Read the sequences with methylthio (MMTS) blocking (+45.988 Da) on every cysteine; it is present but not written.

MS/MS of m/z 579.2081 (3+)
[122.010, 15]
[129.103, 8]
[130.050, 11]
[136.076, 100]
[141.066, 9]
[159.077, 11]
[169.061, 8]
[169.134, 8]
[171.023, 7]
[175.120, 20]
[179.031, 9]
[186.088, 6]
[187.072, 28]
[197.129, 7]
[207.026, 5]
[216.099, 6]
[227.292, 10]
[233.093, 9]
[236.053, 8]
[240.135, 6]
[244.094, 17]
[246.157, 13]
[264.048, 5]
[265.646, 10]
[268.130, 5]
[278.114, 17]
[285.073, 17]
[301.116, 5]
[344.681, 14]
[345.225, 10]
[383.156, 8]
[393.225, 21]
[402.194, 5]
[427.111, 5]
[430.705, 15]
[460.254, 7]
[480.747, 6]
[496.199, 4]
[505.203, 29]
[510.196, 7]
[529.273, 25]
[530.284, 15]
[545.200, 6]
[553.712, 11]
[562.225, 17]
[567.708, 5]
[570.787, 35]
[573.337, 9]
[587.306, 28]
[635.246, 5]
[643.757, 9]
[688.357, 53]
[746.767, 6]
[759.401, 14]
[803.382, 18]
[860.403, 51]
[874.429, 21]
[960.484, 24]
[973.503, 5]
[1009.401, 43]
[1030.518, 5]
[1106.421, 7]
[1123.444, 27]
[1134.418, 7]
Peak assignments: 136.076 = imm. Y | 141.066 = internal TG-H2O | 159.077 = internal TG | 169.061 = internal GE-H2O | 175.120 = y1 | 179.031 = internal GC-CO | 187.072 = internal GE | 207.026 = internal GC | 216.099 = a3 | 236.053 = internal NC-CO | 244.094 = b3 | 246.157 = y2 | 264.048 = internal NC | 265.646 = y4 2+ | 278.114 = internal YN | 301.116 = b4 | 344.681 = y6 2+ | 393.225 = y3 | 402.194 = y7 2+ | 427.111 = internal CYN | 430.705 = y8 2+ | 496.199 = y9-H2O 2+ | 505.203 = y9 2+ | 530.284 = y4 | 553.712 = y10-NH3 2+ | 562.225 = y10 2+ | 587.306 = y5 | 635.246 = y11-NH3 2+ | 643.757 = y11 2+ | 688.357 = y6 | 746.767 = y13 2+ | 803.382 = y7 | 860.403 = y8 | 1009.401 = y9 | 1106.421 = y10-NH3 | 1123.444 = y10
Putative IDs:
#1 GGEGCYNCGDTGHFAR (prob. 99%)
Cleavages seen: 13 of 15
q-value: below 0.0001
Measured neutral mass: 1734.602 Da
Residues the ladder does not order: G1-E3

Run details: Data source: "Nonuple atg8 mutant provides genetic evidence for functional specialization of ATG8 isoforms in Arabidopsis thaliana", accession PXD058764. The biological source of the sample is Arabidopsis thaliana. Experimental condition: strain: Col-0; material: seedlings, 7-day-old; extract: streptavidin pull-down of biotinylated proteins, on-bead trypsin digest. Proteins were subjected to digestion with trypsin. Acquired on Orbitrap Exploris 480 with HCD.